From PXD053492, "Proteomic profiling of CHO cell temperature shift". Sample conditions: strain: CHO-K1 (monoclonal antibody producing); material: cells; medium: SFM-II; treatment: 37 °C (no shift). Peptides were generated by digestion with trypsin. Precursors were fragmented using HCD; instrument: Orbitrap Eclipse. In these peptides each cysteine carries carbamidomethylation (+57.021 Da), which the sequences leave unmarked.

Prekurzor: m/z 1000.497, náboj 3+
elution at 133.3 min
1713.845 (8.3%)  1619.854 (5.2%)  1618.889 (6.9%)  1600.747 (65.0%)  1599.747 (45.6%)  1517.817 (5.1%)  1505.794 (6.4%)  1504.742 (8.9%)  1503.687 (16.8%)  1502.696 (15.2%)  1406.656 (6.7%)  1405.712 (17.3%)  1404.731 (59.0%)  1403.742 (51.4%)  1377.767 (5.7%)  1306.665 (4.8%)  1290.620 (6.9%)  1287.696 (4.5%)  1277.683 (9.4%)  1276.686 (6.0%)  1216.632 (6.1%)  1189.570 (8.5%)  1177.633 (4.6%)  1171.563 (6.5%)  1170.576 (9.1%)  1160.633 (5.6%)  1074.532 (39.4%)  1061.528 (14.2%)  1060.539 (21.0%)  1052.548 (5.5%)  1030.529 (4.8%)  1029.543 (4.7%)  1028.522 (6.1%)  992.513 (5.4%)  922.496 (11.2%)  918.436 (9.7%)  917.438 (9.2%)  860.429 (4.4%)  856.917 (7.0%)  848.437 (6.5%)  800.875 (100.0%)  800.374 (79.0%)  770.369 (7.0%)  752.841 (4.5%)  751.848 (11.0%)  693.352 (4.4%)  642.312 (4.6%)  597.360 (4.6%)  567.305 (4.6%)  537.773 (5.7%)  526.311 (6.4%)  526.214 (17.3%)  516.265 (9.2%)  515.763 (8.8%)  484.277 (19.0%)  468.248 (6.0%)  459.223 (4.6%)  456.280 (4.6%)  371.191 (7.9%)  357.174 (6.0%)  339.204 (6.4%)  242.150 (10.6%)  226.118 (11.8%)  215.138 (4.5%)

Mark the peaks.
848.437 y6; 1074.532 y8 +PE; 537.773 y8++; 1189.570 y9 +D; 1290.620 y10 +T; 1502.696 y12 +PD; 751.848 y12++; 1599.747 y13 +P; 800.374 y13++; 856.917 y14++ +L; 242.150 b2 +LQ; 357.174 b3 +D; 642.312 b6 +ADV; 770.369 b7 +Q; 917.438 b8 +F; 1030.529 b9 +L; 526.214 b5-NH3; 1170.576 b11-H2O; 1171.563 b11-NH3; 800.875 y13++ 13C; 918.436 b8 13C; 1503.687 y12 13C; 1600.747 y13 13C

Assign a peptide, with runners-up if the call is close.
LQDADVQFLASVLPPDTDPEFFEHLR (prob. 0.99)
Probable co-eluting peptide: LAADLLPFVPSMTLGEVAR, 2+, precursor 1000.54. Ions: 371.191 b4; 484.277 b5; 597.360 b6; 1403.742 y13